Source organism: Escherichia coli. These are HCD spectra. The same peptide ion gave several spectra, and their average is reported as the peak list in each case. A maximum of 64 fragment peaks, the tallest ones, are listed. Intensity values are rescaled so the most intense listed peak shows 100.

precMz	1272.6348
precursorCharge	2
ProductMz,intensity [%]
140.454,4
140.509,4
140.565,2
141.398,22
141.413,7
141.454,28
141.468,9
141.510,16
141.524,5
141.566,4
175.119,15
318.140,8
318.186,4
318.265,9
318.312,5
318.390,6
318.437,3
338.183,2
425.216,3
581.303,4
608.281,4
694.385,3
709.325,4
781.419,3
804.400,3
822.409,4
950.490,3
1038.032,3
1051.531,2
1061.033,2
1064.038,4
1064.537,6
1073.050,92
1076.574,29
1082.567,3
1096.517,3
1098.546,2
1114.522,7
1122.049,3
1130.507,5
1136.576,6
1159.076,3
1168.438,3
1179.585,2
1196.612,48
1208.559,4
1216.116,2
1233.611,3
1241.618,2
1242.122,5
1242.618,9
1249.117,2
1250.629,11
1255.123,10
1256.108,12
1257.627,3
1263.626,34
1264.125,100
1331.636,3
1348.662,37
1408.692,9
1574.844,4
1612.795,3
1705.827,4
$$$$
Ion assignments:
175.119  y1
338.183  y2
425.216  y3
581.303  y5
694.385  y6
781.419  y7
1082.567  y10
1196.612  y11
1408.692  y13
1073.050  y20++
1159.076  y22++
608.281  b6
709.325  b7
822.409  b8
1136.576  b11
1348.662  b13
1179.585  y11-NH3
1705.827  y16-NH3
1064.038  y20-H2O++
1122.049  y21-NH3++
804.400  b8-H2O
1331.636  b13-NH3
1051.531  b21-H2O++
1263.626  precursor-H2O++
1264.125  precursor-NH3++
1064.537  y20-H2O++ 13C
Candidate peptides:
  NIGDAHTIGTRPDNGMLSLGVSYR (prob. 0.99)
PTMs: none
Intensity explained: 60%
Bonds covered: 14 of 23
Source protein: Outer membrane protein A (ompA, P0A910)
Protein positions: 167-190
Protein's organism: Escherichia coli